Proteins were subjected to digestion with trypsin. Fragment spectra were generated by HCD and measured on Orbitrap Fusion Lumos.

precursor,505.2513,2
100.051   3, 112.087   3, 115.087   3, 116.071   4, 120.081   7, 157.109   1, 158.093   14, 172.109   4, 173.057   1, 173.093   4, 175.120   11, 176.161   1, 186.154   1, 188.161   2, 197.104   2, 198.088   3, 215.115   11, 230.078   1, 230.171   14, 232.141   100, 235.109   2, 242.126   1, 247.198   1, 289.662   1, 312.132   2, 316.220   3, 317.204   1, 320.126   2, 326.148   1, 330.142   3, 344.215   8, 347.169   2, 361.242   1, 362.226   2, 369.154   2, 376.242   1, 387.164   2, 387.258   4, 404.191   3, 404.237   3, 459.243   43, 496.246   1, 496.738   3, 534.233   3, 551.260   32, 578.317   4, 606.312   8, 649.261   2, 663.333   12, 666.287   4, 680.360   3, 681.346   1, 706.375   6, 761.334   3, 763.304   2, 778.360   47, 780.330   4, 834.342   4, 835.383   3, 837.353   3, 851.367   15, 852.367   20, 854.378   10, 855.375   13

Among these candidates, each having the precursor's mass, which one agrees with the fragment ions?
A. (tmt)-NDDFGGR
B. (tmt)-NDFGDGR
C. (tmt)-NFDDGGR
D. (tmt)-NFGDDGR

It is B, (tmt)-NDFGDGR. Matching b and y ions: 8 for A, 12 for B, 8 for C and 8 for D.

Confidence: 0.99
What each peak is:
- R-NH3 immonium, 112.087
- F immonium, 120.081
- y1-H2O, 157.109
- y1-NH3, 158.093
- internal-GD, 173.057
- y1, 175.120
- y2-NH3, 215.115
- internal-GDG, 230.078
- cleaved tag, 230.171
- y2, 232.141
- a1, 316.220
- internal-DFG, 320.126
- y3-NH3, 330.142
- b1, 344.215
- y3, 347.169
- y4-NH3, 387.164
- y4, 404.191
- b2, 459.243
- prec-H2O++, 496.246
- prec-NH3++, 496.738
- y5-NH3, 534.233
- y5, 551.260
- a3, 578.317
- b3, 606.312
- y6-NH3, 649.261
- b4, 663.333
- y6, 666.287
- b5-NH3, 761.334
- b5, 778.360
- b6, 835.383